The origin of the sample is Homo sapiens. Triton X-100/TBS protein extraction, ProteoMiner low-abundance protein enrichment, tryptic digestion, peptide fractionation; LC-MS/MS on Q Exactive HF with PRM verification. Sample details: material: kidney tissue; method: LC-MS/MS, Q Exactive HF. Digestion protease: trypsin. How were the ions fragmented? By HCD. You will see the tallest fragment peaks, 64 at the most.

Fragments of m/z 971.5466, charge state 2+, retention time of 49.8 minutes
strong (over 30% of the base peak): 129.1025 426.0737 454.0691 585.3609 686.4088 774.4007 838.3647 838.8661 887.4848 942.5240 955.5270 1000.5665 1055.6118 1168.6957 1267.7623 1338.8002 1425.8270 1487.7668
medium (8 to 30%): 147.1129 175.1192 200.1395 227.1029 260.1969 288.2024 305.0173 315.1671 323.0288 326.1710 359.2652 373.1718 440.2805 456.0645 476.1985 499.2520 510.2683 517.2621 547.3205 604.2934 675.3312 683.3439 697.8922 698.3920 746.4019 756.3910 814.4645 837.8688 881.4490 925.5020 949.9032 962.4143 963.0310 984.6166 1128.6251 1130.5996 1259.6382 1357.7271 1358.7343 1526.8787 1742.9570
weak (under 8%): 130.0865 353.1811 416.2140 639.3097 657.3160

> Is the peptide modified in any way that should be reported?
None to report.

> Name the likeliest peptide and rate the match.
AKDTTSAVLIQQTPEVIK, firm, 99%

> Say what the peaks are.
y1-H2O: 129.1025
y1-NH3: 130.0865
y1: 147.1129
b2: 200.1395
int PE: 227.1029
y2: 260.1969
b3: 315.1671
int PEV: 326.1710
y3: 359.2652
b4: 416.2140
b5-H2O: 499.2520
b5: 517.2621
y5: 585.3609
b6: 604.2934
b7-H2O: 657.3160
b7: 675.3312
y6: 686.4088
a8: 746.4019
b8-H2O: 756.3910
b8: 774.4007
y7: 814.4645
b9: 887.4848
y8-NH3: 925.5020
y8: 942.5240
precursor-NH3++: 963.0310
b10: 1000.5665
y9: 1055.6118
b11: 1128.6251
y10: 1168.6957
y11: 1267.7623
y12: 1338.8002
b13: 1357.7271
b13 13C: 1358.7343
y13: 1425.8270
y14: 1526.8787
y16: 1742.9570

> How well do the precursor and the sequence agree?
The deviation from the calculated m/z of 971.5464 is +0.2 ppm.

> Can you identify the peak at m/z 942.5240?
The peak at m/z 942.5240 is y8: the last 8 residues (QQTPEVIK), charge 1+.

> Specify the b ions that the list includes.
b2, b3, b4, b5, b6, b7, b8, b9, b10, b11 and b13.